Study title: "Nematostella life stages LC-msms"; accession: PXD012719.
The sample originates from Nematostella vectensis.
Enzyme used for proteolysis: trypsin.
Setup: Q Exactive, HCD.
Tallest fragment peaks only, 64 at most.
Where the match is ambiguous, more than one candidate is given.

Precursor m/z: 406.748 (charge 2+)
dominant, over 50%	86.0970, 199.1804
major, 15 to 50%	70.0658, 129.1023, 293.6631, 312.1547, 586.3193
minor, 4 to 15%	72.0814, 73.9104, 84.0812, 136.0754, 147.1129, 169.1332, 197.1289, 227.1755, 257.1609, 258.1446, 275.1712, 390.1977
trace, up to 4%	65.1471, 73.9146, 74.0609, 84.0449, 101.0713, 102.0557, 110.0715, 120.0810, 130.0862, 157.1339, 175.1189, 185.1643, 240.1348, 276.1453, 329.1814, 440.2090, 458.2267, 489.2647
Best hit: LLPVDQK (high, 99%)
Modifications: none | Theoretical neutral mass: 811.4804 Da | Explained intensity: 90% | Bonds covered: 5 of 6 | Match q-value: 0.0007 | Protein: Uncharacterized protein (NEMVEDRAFT_v1g236715, A7RX67) | Precursor neutral mass: 811.481 Da | Residues the ladder does not order: none
Peak labels:
immonium P	70.0658
immonium V	72.0814
immonium Q-NH3	84.0449
immonium K-NH3	84.0812
immonium L/I	86.0970
immonium Q	101.0713
y1-H2O+	129.1023
y1-NH3+	130.0862
y1+	147.1129
internal-PV-CO	169.1332
internal-PV	197.1289
a2+	199.1804
b2+	227.1755
y2-H2O+	257.1609
y2-NH3+	258.1446
y2+	275.1712
y5++	293.6631
internal-PVD	312.1547
y3+	390.1977
y4+	489.2647
y5+	586.3193